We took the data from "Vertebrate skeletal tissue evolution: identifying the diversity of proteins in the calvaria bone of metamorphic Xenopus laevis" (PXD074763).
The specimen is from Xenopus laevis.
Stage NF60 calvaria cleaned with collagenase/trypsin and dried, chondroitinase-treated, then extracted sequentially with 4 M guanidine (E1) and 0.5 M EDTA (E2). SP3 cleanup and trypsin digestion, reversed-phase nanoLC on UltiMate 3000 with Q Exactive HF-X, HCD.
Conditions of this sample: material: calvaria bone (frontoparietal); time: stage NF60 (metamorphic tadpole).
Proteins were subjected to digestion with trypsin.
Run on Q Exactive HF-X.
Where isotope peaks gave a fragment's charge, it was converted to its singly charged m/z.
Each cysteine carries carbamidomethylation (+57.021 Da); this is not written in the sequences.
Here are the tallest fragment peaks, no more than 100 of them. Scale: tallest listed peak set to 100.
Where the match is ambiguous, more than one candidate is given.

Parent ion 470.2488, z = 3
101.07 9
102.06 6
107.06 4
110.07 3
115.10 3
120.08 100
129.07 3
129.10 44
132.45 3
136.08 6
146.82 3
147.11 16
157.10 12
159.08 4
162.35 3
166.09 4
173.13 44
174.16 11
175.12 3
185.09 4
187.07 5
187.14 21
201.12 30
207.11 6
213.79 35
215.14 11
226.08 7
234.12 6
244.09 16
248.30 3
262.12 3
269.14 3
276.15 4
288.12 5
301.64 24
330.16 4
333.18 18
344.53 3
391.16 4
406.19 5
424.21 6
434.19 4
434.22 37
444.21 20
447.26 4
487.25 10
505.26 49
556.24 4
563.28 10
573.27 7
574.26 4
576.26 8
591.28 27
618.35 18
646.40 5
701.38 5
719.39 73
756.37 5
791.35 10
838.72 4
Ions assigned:
y1	147.11
y2	276.15
y3	333.18
y4	434.22
y5	505.26
y6	618.35
y7	719.39
b2	201.12
b3	330.16
b4	444.21
b5	591.28
y1-H2O	129.10
y5-H2O	487.25
y7-H2O	701.38
b5-H2O	573.27
a2	173.13
a5	563.28
internal TG	159.08
internal GE	187.07
internal TL-CO	187.14
internal TL	215.14
internal EN-H2O	226.08
internal NF-CO	234.12
internal EN	244.09
internal NF	262.12
internal TGE	288.12
internal ENF	391.16
Imm-E	102.06
Imm-F	120.08
Suggested sequence: TVENFVTLATGEK
Certainty: 0.99
Mods: none; Explained intensity: 75%; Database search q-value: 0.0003; Precursor neutral mass: 1407.725 Da